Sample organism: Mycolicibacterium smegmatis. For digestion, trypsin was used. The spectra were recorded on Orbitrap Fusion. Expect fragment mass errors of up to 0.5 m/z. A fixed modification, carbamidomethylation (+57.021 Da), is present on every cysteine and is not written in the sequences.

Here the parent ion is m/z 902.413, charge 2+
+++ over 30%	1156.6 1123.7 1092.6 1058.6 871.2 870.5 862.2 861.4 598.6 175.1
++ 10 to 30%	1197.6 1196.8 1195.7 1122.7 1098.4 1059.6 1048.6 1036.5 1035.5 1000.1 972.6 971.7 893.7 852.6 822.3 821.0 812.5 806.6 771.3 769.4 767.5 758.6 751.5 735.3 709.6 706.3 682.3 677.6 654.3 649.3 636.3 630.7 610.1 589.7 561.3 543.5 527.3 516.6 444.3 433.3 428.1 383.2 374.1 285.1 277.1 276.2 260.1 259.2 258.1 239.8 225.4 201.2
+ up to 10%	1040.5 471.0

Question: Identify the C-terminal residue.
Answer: Arginine, R.

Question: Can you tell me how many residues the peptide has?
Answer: It contains 17 residues.

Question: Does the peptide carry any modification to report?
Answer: Yes, this peptide has oxidation on M13.

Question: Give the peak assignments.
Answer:
175.1,y1 +R
276.2,y2 +T
706.3,y6
1035.5,y9 +AEE
1122.7,y10 +S
709.6,y13(2+) +GTH
444.3,b5
682.3,b7 +TH
769.4,b8 +S
1098.4,b11 +AEE
527.3,b6-18
822.3,b9-18
654.3,a7
893.7,parent-18(2+)

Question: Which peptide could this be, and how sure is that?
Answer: VGDDGTHSAEEVM(ox)ALTR, probability 99%

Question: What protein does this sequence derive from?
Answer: Glutamyl-tRNA(Gln) amidotransferase subunit A (gatA, I7FB57), residues 340 to 356.

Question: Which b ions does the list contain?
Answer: b5, b7, b8 and b11.